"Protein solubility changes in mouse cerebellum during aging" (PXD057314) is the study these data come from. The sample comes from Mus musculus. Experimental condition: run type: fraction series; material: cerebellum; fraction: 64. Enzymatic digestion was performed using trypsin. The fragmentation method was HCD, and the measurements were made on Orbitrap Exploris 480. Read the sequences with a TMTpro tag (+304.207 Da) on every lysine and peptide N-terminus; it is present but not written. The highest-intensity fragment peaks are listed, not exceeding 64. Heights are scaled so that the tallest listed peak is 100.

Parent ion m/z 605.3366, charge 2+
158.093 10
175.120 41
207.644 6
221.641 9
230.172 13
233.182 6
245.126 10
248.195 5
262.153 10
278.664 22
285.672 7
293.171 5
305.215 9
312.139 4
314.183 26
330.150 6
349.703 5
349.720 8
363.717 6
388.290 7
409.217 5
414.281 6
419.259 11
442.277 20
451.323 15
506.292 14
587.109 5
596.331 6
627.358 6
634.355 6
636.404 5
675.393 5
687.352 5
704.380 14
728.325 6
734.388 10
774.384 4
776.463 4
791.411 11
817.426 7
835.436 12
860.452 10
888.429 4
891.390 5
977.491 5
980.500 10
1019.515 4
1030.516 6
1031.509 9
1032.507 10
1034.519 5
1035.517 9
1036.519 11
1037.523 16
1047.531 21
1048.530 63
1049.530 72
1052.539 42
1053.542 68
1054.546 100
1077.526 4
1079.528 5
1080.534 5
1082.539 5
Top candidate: NSPMTISR
Reliability: very high
Modified residues: only the fixed ones; Molecular formula: C44[13C]7H89N13[15N]2O16S; Calculated monoisotopic mass: 1208.6508 Da; Cleavages seen: 6 of 7; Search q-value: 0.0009; Protein: Telomeric repeat-binding factor 2 (Terf2, O35144); Taxon: Mus musculus; Neutral mass: 1208.659 Da
Peak identities: [(175.120, "y1"), (704.380, "y6"), (506.292, "b2"), (835.436, "b5"), (419.259, "b1"), (791.411, "y7"), (734.388, "b4"), (262.153, "y2"), (245.126, "y2-NH3"), (158.093, "y1-NH3"), (305.215, "cleaved tag"), (817.426, "b5-H2O"), (596.331, "p-H2O(2+)"), (687.352, "y6-NH3"), (774.384, "y7-NH3")]